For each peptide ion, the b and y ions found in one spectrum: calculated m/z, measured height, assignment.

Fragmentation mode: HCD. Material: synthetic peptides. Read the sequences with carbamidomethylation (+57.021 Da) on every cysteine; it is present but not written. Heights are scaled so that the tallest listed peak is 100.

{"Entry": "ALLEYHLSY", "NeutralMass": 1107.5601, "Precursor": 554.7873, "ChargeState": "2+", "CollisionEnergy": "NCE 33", "mzs": [185.128,924.446,519.256,682.320,811.362,182.081,269.113,298.213,462.727,727.377,382.197,427.255,840.461,927.493,1037.530], "intensities": [100.0,54.0,40.0,34.0,32.0,27.0,15.0,11.0,8.0,5.0,3.0,3.0,3.0,3.0,3.0], "label": ["b2","y7","y4","y5","y6","y1","y2","b3","y7^2","b6","y3","b4","b7","b8","y8"]}

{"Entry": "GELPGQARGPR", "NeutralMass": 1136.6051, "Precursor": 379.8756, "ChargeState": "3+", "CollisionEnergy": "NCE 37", "mzs": [419.736,371.209,187.071,329.193,175.119,476.278,272.172,741.411,278.669,342.699,556.331,838.464], "intensities": [100.0,34.0,28.0,15.0,13.0,11.0,4.0,4.0,3.0,3.0,2.0,2.0], "label": ["y8^2","y7^2","b2","y3","y1","y9^2","y2","y7","y5^2","y6^2","y5","y8"]}

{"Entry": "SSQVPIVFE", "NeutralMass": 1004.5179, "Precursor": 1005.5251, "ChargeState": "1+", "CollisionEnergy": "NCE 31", "mzs": [604.334,303.130,402.198,612.335,394.197,295.129,499.251,711.404,703.403,858.472,148.060,175.071], "intensities": [100.0,60.0,43.0,30.0,20.0,17.0,14.0,10.0,6.0,5.0,4.0,3.0], "label": ["y5","b3","b4","b6","y3","y2","b5","b7","y6","b8","y1","b2"]}

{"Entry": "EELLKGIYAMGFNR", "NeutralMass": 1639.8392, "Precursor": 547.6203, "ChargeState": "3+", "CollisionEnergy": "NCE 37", "mzs": [493.252,624.292,695.329,175.119,858.393,436.230,1028.498,259.092,783.461,670.377,289.162,372.177,578.800,312.650,635.342,1156.593,613.356], "intensities": [100.0,64.0,41.0,22.0,15.0,14.0,13.0,10.0,10.0,9.0,7.0,6.0,6.0,2.0,2.0,2.0,1.0], "label": ["y4","y5","y6","y1","y7","y3","y9","b2","b7","b6","y2","b3","y10^2","y5^2","y11^2","y10","b5"]}

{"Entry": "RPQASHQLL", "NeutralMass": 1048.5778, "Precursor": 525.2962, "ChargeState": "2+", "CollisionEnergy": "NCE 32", "mzs": [403.207,677.348,459.749,339.178,540.289,805.406,132.102,245.186,453.257,254.161,382.220], "intensities": [100.0,52.0,17.0,14.0,8.0,8.0,4.0,4.0,2.0,1.0,1.0], "label": ["b7^2","b6","b8^2","b6^2","b5","b7","y1","y2","b4","b2","b3"]}

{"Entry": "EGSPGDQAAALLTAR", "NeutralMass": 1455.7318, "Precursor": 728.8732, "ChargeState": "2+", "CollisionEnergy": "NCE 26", "mzs": [592.325,715.446,786.483,635.841,644.409,347.204,460.288,914.542,573.372,1183.643,1086.590,1029.569,246.156,274.103,175.119,543.205,742.300], "intensities": [100.0,13.0,12.0,11.0,9.0,7.0,7.0,7.0,6.0,5.0,4.0,3.0,2.0,2.0,1.0,1.0,1.0], "label": ["y12^2","y7","y8","y13^2","y6","y3","y4","y9","y5","y12","y11","y10","y2","b3","y1","b6","b8"]}

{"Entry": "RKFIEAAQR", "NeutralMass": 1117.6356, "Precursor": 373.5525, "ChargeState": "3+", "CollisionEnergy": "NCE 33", "mzs": [445.252,574.294,374.215,175.119,432.272,285.203,303.178,216.640,373.221,674.398,545.356,687.378,273.182,745.436], "intensities": [100.0,76.0,61.0,37.0,37.0,24.0,24.0,10.0,9.0,8.0,7.0,6.0,4.0,4.0], "label": ["y4","y5","y3","y1","b3","b2","y2","b3^2","b6^2","b5","b4","y6","b4^2","b6"]}

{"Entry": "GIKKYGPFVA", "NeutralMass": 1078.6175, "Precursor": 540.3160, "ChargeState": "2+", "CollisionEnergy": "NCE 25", "mzs": [495.792,455.263,171.113,446.258,909.519,781.424,189.123,891.509,590.366,653.329,427.303,433.245,490.266,647.388,299.208,511.805,744.440], "intensities": [100.0,63.0,39.0,30.0,30.0,29.0,25.0,24.0,11.0,9.0,8.0,7.0,7.0,7.0,3.0,3.0,2.0], "label": ["b9^2","y8^2","b2","b8^2","y8","y7","y2","b8","b5","y6","b4","y4","y5","b6","b3","y9^2","b7"]}

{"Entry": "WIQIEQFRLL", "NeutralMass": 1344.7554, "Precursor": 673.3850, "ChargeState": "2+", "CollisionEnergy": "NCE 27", "mzs": [1046.599,918.541,805.457,300.171,428.229,676.414,548.355,401.287,523.803,1159.683,245.186,541.313,551.296,607.838,670.356,132.102,580.345,1101.584,798.414,1214.668,338.711,945.483], "intensities": [100.0,56.0,53.0,46.0,46.0,22.0,20.0,15.0,13.0,12.0,8.0,7.0,7.0,5.0,4.0,3.0,3.0,3.0,2.0,2.0,1.0,1.0], "label": ["y8","y7","y6","b2","b3","y5","y4","y3","y8^2","y9","y2","b4","b8^2","b9^2","b5","y1","y9^2","b8","b6","b9","y5^2","b7"]}

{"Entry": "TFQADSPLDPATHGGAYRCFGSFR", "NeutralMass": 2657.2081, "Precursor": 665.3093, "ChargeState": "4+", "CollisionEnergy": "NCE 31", "mzs": [842.394,561.932,670.320,899.908,699.330,249.123,639.296,956.450,707.825,1004.976,600.274,758.349,175.119,377.182,793.868,472.219,505.902,448.219,761.352,1048.492,1106.005,466.241,529.581,563.246,610.785,637.969,650.278,737.673,731.665], "intensities": [100.0,36.0,31.0,23.0,14.0,12.0,12.0,11.0,10.0,10.0,9.0,9.0,8.0,8.0,8.0,4.0,4.0,3.0,3.0,3.0,3.0,2.0,2.0,2.0,2.0,2.0,2.0,2.0,1.0], "label": ["y15^2","y15^3","y18^3","y16^2","y19^3","b2","y11^2","y17^2","y12^2","y18^2","y16^3","y13^2","y1","b3","y14^2","y12^3","y13^3","b4","y21^3","y19^2","y20^2","y4","y14^3","b5","y10^2","y17^3","b6","y20^3","b20^3"]}

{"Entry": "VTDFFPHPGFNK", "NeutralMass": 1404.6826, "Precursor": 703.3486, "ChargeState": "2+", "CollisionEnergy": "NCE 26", "mzs": [796.410,562.298,653.814,1205.574,943.478,603.291,316.150,463.219,844.399,201.123,610.287,1090.547,545.777,699.357,261.156,398.709,1306.621,147.113,1259.584,472.243,408.224,465.246,1145.542,350.182,998.473], "intensities": [100.0,51.0,41.0,32.0,30.0,24.0,18.0,18.0,18.0,15.0,15.0,15.0,14.0,9.0,5.0,5.0,5.0,4.0,4.0,3.0,2.0,2.0,2.0,1.0,1.0], "label": ["y7","y5","y11^2","y10","y8","y10^2","b3","b4","b7","b2","b5","y9","y9^2","y6","y2","y7^2","y11","y1","b11","y8^2","y3","y4","b10","y6^2","b9"]}

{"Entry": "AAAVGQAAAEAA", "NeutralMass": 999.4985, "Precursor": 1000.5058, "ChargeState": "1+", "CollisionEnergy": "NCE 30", "mzs": [640.341,569.304,214.119,498.267,313.187,711.378,840.421,143.081,911.458], "intensities": [100.0,82.0,60.0,54.0,48.0,45.0,40.0,18.0,14.0], "label": ["b8","b7","b3","b6","b4","b9","b10","b2","b11"]}

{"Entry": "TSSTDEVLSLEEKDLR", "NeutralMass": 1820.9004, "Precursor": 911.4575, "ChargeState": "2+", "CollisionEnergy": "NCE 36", "mzs": [288.203,1102.610,989.526,1201.679,902.494,175.119,660.367,789.410,189.087,1330.721,1445.748,531.325,621.236,403.230,492.194,720.305,1546.796], "intensities": [100.0,83.0,78.0,26.0,23.0,21.0,20.0,19.0,14.0,13.0,12.0,11.0,9.0,8.0,8.0,3.0,3.0], "label": ["y2","y9","y8","y10","y7","y1","y5","y6","b2","y11","y12","y4","b6","y3","b5","b7","y13"]}

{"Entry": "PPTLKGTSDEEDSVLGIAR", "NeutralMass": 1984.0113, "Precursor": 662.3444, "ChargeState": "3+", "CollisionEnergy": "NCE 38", "mzs": [529.346,416.262,715.446,830.473,175.119,628.414,959.516,449.237,246.156,635.794,409.245,537.340,897.468,359.240,1088.558,296.160,1026.510,1448.686,195.113,782.441,1155.553,578.280,679.310], "intensities": [100.0,83.0,52.0,43.0,31.0,25.0,18.0,13.0,12.0,12.0,10.0,9.0,9.0,8.0,8.0,7.0,7.0,7.0,6.0,3.0,3.0,2.0,2.0], "label": ["y5","y4","y7","y8","y1","y6","y9","b9^2","y2","b12^2","b4","b5","b9","y3","y10","b3","b10","y14","b2","b8","b11","b11^2","b13^2"]}